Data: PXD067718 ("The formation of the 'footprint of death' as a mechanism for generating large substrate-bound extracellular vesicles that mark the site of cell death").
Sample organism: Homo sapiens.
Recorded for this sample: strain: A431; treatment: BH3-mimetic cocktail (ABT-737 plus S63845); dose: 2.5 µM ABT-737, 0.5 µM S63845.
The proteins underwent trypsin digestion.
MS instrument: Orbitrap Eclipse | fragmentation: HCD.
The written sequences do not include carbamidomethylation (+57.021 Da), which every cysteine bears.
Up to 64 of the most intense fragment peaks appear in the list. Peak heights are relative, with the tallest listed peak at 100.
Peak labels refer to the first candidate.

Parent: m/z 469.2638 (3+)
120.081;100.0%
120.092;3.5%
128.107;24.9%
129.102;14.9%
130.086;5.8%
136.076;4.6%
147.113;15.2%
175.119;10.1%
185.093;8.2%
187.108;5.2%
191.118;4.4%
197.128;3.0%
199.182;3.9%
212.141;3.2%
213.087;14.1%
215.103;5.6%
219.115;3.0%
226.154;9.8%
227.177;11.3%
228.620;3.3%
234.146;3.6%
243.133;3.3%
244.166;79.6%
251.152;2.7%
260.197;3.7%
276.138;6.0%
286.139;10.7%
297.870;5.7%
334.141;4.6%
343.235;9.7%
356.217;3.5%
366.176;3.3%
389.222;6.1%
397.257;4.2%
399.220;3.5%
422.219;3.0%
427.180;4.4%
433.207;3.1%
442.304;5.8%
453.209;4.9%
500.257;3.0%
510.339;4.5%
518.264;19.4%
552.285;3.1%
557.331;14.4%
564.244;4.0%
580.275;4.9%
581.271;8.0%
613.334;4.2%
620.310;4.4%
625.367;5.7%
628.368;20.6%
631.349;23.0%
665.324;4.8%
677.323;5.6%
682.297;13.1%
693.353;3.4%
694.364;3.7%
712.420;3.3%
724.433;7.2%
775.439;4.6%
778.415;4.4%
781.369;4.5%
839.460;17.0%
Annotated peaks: 147.113 -> y1+ +K; 244.166 -> y2+ +P; 343.235 -> y3+ +V; 442.304 -> y4+ +V; 557.331 -> y5+ +D; 628.368 -> y6+ +A; 775.439 -> y7+ +F; 276.138 -> b2+ +M[+15.9949]K; 389.222 -> b3+ +I; 518.264 -> b4+ +E; 631.349 -> b5+ +L; 778.415 -> b6+ +F; 129.102 -> y1-H2O+; 130.086 -> y1-NH3+; 226.154 -> y2-H2O+; 212.141 -> b2-CH4SO+; 500.257 -> b4-H2O+; 613.334 -> b5-H2O+; 187.108 -> int DV-CO; 191.118 -> int FA-CO; 197.128 -> int VP; 215.103 -> int DV; 219.115 -> int FA; 243.133 -> int IE; 286.139 -> int ADV; 334.141 -> int FAD; 356.217 -> int IEL; 433.207 -> int FADV; 120.081 -> F immonium
Putative IDs:
1) M[+15.9949]KIELFADVVPK (prob. 99%)
PTMs: oxidation on M1
Chemical formula: C65H108N14O18S
Precursor error: +0.6 ppm
Backbone bonds with an ion: 10 of 11
Organism: Homo sapiens
Observed mass: 1404.770 Da